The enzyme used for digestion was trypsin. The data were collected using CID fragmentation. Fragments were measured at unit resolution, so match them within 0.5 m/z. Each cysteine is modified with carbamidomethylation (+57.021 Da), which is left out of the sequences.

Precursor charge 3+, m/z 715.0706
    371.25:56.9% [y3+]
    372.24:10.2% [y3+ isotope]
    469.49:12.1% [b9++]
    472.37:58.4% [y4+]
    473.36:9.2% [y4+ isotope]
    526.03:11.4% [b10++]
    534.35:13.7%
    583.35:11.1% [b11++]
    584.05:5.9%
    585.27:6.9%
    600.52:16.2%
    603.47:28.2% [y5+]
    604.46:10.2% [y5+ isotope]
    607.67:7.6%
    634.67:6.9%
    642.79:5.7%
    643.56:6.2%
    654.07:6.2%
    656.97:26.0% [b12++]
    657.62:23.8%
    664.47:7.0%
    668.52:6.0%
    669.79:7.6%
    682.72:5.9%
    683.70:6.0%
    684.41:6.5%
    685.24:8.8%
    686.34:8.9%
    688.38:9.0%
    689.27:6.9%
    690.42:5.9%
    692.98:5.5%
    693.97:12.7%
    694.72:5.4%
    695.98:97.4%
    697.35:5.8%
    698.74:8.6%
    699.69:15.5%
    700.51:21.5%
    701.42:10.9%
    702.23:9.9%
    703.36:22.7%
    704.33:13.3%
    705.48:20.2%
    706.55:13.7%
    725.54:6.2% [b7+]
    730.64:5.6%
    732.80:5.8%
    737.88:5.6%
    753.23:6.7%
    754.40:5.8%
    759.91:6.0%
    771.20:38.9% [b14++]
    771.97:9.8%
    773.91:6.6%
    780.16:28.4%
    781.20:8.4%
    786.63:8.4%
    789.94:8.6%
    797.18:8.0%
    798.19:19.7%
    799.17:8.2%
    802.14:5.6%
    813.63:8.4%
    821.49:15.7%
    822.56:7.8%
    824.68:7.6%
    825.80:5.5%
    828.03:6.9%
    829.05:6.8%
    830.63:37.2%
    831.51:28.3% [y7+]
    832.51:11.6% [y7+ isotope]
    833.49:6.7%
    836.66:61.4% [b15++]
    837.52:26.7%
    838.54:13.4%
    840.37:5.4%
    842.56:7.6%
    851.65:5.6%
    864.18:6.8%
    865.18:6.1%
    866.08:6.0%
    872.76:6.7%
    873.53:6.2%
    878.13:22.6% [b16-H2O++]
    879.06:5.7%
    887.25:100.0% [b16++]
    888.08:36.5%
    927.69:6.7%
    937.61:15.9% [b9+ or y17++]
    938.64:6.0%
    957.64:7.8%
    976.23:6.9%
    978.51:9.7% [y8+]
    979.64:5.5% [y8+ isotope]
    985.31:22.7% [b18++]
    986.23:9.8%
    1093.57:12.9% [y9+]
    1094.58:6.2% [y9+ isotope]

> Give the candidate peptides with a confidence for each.
LRDLGGLIVIDFIDMTPVR
Certainty: confident
Runners-up: none in contention

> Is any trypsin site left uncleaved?
The number of missed sites is 1: after R2.

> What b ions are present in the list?
b7, b9, b10, b11, b12, b14, b15, b16 and b18.

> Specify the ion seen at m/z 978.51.
m/z: 978.51 | Ion: y8+ | Description: the last 8 residues (FIDMTPVR), charge 1+